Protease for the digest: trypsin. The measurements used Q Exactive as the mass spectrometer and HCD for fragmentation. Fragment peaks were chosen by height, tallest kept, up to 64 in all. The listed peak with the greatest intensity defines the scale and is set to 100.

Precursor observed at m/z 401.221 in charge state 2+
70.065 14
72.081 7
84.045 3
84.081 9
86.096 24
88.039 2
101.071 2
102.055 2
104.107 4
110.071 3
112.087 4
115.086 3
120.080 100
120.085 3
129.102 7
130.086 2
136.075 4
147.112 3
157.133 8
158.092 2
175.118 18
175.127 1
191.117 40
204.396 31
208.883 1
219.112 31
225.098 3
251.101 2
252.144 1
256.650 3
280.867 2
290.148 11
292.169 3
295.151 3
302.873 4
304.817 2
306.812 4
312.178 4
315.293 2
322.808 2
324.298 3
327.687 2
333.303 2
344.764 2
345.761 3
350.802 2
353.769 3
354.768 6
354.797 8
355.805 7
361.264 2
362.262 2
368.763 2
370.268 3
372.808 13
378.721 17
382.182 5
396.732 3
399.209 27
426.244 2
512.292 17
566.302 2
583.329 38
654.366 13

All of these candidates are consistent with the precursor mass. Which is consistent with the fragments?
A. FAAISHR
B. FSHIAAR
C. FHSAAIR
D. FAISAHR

Candidate A, FAAISHR. Looking at matched b and y ions, we get 11 for A, 3 for B, 3 for C and 7 for D.

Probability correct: 0.99
Interpreted peaks: 86.096 is imm(L/I), 110.071 is imm(H), 112.087 is imm(R-NH3), 120.080 is imm(F), 158.092 is y1-NH3, 175.118 is y1, 191.117 is a2, 219.112 is b2, 225.098 is internal-SH, 256.650 is y4^2, 290.148 is b3, 292.169 is y5^2, 295.151 is y2-NH3, 312.178 is y2, 327.687 is y6^2, 382.182 is y3-NH3, 399.209 is y3, 512.292 is y4, 566.302 is y5-NH3, 583.329 is y5, 654.366 is y6